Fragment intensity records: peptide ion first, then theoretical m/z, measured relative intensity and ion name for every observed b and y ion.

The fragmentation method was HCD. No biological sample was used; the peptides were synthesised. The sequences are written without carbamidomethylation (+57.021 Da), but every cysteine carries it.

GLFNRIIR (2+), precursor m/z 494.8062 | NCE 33
x: 171.113 I: 21 id: b2
x: 175.119 I: 100 id: y1
x: 279.198 I: 3 id: y4++
x: 288.203 I: 14 id: y2
x: 318.181 I: 3 id: b3
x: 336.219 I: 4 id: y5++
x: 401.287 I: 15 id: y3
x: 409.753 I: 12 id: y6++
x: 588.325 I: 27 id: b5
x: 671.431 I: 3 id: y5
x: 701.409 I: 30 id: b6
x: 814.493 I: 44 id: b7
x: 818.500 I: 4 id: y6

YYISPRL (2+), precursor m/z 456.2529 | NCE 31
x: 327.134 I: 13 id: b2
x: 385.256 I: 11 id: y3
x: 472.288 I: 58 id: y4
x: 585.372 I: 100 id: y5
x: 748.435 I: 30 id: y6

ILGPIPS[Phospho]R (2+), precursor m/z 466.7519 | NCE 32
x: 175.119 I: 20 id: y1
x: 227.175 I: 100 id: b2
x: 284.197 I: 26 id: b3
x: 325.157 I: 12 id: y5++
x: 342.117 I: 3 id: y2
x: 353.668 I: 7 id: y6++
x: 381.250 I: 6 id: b4
x: 439.170 I: 32 id: y3
x: 552.254 I: 5 id: y4
x: 649.307 I: 13 id: y5
x: 706.328 I: 84 id: y6
x: 819.412 I: 10 id: y7

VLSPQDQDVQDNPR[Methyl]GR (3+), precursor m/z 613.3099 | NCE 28
x: 213.160 I: 18 id: b2
x: 300.192 I: 7 id: b3
x: 307.180 I: 5 id: y5++
x: 428.723 I: 2 id: y7++
x: 478.257 I: 7 id: y8++
x: 535.771 I: 4 id: y9++
x: 599.800 I: 12 id: y10++
x: 613.353 I: 13 id: y5
x: 657.313 I: 20 id: y11++
x: 721.343 I: 14 id: y12++
x: 769.869 I: 75 id: y13++
x: 813.385 I: 100 id: y14++
x: 869.927 I: 12 id: y15++
x: 955.507 I: 2 id: y8

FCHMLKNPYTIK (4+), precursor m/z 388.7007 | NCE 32
x: 147.113 I: 100 id: y1
x: 223.086 I: 9 id: b3++
x: 260.197 I: 32 id: y2
x: 308.106 I: 11 id: b2
x: 311.184 I: 36 id: y5++
x: 361.245 I: 67 id: y3
x: 409.196 I: 6 id: b6++
x: 432.253 I: 6 id: y7++
x: 445.165 I: 39 id: b3
x: 466.217 I: 35 id: b7++
x: 468.909 I: 7 id: y11+++
x: 514.744 I: 9 id: b8++
x: 524.308 I: 28 id: y4
x: 576.206 I: 19 id: b4
x: 621.361 I: 53 id: y5
x: 689.290 I: 18 id: b5
x: 735.404 I: 12 id: y6
x: 817.385 I: 7 id: b6
x: 931.428 I: 3 id: b7

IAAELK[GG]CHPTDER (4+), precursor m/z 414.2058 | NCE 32
x: 175.119 I: 14 id: y1
x: 185.128 I: 16 id: b2
x: 256.166 I: 3 id: b3
x: 304.162 I: 100 id: y2
x: 309.148 I: 31 id: y5++
x: 377.678 I: 5 id: y6++
x: 385.208 I: 5 id: b4
x: 419.188 I: 8 id: y3
x: 423.872 I: 3 id: y9+++
x: 457.693 I: 14 id: y7++
x: 490.565 I: 1 id: y11+++
x: 520.236 I: 13 id: y4
x: 567.790 I: 2 id: b9++
x: 578.762 I: 17 id: y8++
x: 617.289 I: 63 id: y5
x: 635.304 I: 14 id: y9++
x: 699.825 I: 6 id: y10++
x: 735.344 I: 3 id: y11++
x: 754.348 I: 15 id: y6
x: 914.378 I: 14 id: y7
x: 1156.516 I: 1 id: y8

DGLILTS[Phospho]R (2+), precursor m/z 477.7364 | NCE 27
x: 173.056 I: 9 id: b2
x: 175.119 I: 5 id: y1
x: 286.140 I: 100 id: b3
x: 335.170 I: 7 id: y5++
x: 342.117 I: 4 id: y2
x: 391.712 I: 2 id: y6++
x: 399.224 I: 18 id: b4
x: 443.165 I: 12 id: y3
x: 512.308 I: 2 id: b5
x: 556.249 I: 76 id: y4
x: 669.333 I: 65 id: y5
x: 782.417 I: 3 id: y6